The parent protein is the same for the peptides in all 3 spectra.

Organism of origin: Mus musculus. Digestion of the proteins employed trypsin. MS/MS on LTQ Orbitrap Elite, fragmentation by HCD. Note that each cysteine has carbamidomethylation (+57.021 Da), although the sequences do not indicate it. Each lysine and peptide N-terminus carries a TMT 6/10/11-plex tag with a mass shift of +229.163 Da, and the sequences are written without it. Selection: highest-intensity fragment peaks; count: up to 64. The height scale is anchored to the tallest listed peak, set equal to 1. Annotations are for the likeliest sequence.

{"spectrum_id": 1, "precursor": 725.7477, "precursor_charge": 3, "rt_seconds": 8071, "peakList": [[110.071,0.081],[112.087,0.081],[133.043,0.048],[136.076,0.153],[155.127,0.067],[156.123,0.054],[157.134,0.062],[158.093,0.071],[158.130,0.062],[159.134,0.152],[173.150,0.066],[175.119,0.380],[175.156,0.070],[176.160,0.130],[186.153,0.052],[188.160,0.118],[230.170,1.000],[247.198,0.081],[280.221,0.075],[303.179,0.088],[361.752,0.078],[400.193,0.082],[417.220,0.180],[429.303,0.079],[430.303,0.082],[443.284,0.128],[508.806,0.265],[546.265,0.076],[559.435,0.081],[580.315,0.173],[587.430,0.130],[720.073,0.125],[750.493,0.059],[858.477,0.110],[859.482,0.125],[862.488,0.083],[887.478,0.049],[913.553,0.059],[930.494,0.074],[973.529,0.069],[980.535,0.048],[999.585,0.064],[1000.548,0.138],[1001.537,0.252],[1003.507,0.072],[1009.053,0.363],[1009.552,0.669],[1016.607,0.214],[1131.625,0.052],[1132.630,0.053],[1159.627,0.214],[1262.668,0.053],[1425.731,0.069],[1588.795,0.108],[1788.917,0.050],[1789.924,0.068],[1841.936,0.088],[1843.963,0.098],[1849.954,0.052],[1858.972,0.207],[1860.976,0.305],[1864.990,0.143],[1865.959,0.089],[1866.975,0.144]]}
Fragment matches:
- y1 +R, 175.119
- y2 +Q, 303.179
- y3 +N, 417.220
- y4 +E, 546.265
- y6 +LK, 1016.607
- y6++, 508.806
- y7 +D, 1131.625
- y8 +M, 1262.668
- y9 +Y, 1425.731
- y10 +Y, 1588.795
- b1 +K, 587.430
- b2 +Y, 750.493
- b3 +Y, 913.553
- b5 +MD, 1159.627
- b5++, 580.315
- y1-NH3, 158.093
- y3-NH3, 400.193
- y6-NH3, 999.585
- a1, 559.435
- parent-NH3+++, 720.073
- imm(R-NH3), 112.087
- imm(Y), 136.076
- whole tag, 230.170
- y7 isotope, 1132.630
Rank 1: KYYMDLKENQR (0.99)

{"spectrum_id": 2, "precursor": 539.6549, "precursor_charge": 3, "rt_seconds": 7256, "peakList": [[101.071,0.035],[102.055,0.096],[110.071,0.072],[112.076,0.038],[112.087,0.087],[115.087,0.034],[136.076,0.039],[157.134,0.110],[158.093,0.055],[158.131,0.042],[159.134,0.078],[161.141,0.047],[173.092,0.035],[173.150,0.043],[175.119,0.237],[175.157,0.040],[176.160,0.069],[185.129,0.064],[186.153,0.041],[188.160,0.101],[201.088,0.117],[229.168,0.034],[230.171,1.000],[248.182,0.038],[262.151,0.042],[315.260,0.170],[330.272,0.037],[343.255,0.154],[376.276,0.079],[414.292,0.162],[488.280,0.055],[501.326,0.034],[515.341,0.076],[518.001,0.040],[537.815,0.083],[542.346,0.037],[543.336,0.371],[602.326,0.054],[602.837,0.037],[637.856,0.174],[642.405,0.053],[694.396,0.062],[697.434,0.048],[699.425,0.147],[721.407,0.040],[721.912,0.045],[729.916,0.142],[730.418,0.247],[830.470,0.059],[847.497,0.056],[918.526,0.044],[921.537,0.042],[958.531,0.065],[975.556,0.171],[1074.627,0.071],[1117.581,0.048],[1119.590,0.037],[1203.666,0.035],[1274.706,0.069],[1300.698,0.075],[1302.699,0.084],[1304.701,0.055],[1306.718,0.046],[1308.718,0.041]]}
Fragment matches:
- y1 +R, 175.119
- y2 +S, 262.151
- y6, 847.497
- y7 +A, 918.526
- y8 +G, 975.556
- y8++, 488.280
- y9 +V, 1074.627
- y9++, 537.815
- y10 +E, 1203.666
- y11 +A, 1274.706
- y11++, 637.856
- b1 +I, 343.255
- b2 +A, 414.292
- b3 +E, 543.336
- b4 +V, 642.405
- b5 +G, 699.425
- y1-NH3, 158.093
- y6-NH3, 830.470
- y8-NH3, 958.531
- a1, 315.260
- a3, 515.341
- AE-CO internal, 173.092
- AE internal, 201.088
- imm(E), 102.055
- imm(R-NH3), 112.087
- whole tag, 230.171
Rank 1: IAEVGAGGNKSR (0.99)

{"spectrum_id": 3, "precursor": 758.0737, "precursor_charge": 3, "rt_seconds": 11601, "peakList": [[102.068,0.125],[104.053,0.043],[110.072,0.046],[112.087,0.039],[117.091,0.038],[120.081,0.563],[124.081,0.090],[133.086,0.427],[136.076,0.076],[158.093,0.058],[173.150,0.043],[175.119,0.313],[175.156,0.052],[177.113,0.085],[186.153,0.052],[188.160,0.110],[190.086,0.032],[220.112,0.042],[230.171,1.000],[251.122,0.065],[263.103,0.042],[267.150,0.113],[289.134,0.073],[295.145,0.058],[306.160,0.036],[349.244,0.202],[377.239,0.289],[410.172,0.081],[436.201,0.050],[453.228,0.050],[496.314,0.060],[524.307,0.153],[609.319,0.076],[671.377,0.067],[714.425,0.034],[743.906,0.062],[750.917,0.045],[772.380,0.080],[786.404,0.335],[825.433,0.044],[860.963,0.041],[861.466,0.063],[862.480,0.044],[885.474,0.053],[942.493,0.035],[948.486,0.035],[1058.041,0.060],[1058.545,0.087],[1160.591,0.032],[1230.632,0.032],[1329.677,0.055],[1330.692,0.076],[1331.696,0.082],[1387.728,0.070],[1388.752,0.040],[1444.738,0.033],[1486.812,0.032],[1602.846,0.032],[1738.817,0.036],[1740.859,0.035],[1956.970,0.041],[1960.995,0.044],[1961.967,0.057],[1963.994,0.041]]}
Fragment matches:
- y1 +R, 175.119
- y2 +M, 306.160
- y3 +F, 453.228
- y5 +GV, 609.319
- y6 +Y, 772.380
- y10, 1387.728
- y11 +V, 1486.812
- y11++, 743.906
- y14++ +FFD, 948.486
- b1 +F, 377.239
- b2 +F, 524.307
- b3 +F, 671.377
- b4 +D, 786.404
- b5 +V, 885.474
- b6 +G, 942.493
- b9++ +SNK, 750.917
- b11++ +YG, 860.963
- y1-NH3, 158.093
- y2-NH3, 289.134
- y3-NH3, 436.201
- a1, 349.244
- a2, 496.314
- FD internal, 263.103
- FF-CO internal, 267.150
- FF internal, 295.145
- FFD internal, 410.172
- imm(M), 104.053
- imm(R-NH3), 112.087
- imm(F), 120.081
- imm(Y), 136.076
- whole tag, 230.171
- b11++ isotope, 861.466
Rank 1: FFFDVGSNKYGVFMR (0.99)

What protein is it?
Transcriptional activator protein Pur-alpha (Pura, P42669).

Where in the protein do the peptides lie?
IAEVGAGGNKSR (87-98), KYYMDLKENQR (153-163), FFFDVGSNKYGVFMR (230-244).

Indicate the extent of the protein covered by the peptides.
The protein has 321 residues and they cover 38 of them (12%).